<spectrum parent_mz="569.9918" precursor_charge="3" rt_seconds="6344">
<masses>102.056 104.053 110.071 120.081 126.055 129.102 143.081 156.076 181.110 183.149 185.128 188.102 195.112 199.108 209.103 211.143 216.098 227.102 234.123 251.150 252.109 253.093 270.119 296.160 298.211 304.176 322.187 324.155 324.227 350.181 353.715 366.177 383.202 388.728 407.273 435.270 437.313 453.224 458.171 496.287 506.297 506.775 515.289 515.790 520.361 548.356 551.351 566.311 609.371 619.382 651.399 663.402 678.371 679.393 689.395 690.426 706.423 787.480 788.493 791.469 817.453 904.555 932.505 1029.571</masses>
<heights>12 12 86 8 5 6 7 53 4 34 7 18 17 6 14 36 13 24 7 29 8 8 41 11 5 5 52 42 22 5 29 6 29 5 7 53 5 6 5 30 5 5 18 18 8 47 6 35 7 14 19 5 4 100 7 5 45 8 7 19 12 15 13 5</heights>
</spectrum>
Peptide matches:
#1 LHALLMPPEPIIINH - 0.99
Elemental formula: C80H130N20O19S
Calculated monoisotopic mass: 1706.9542 Da
Precursor mass error: -0.4 ppm
Backbone bonds with an ion: 12 of 14
Source protein: SWI/SNF-related matrix-associated actin-dependent regulator of chromatin subfamily D member 1 (SMARCD1, Q96GM5)
Precursor neutral mass: 1706.954 Da
Order not fixed by the main ion series: L1-H2, P8-E9
Explained peaks: 679.39 b6 | 110.07 imm H | 435.27 b4 | 156.08 y1 | 322.19 b3 | 548.36 b5 | 706.42 y6 | 324.16 PPE internal | 270.12 y2 | 211.14 PI internal | 183.15 PI-28 internal | 496.29 y4 | 383.20 y3 | 353.72 y6^2+ | 251.15 b2 | 227.10 PE internal | 324.23 PII internal | 651.40 a6 | 515.79 y9^2+ M+1 | 515.29 y9^2+ | 195.11 PP internal | 209.10 HA internal | 102.06 imm E | 104.05 imm M | 817.45 y7-18 | 253.09 y2-17 | 520.36 a5 | 252.11 y2-18 | 689.40 y6-17 | 407.27 a4 | 609.37 y5 | 185.13 AL internal | 366.18 y3-17 | 551.35 PIIIN internal | 199.11 PE-28 internal | 663.40 PEPIII internal | 304.18 b3-18 | 437.31 PIII internal | 506.78 y9-17^2+ | 388.73 b7^2+ | 298.21 ALL internal | 1029.57 y9 | 181.11 HA-28 internal

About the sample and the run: The sample comes from Homo sapiens. Fragmentation used: HCD.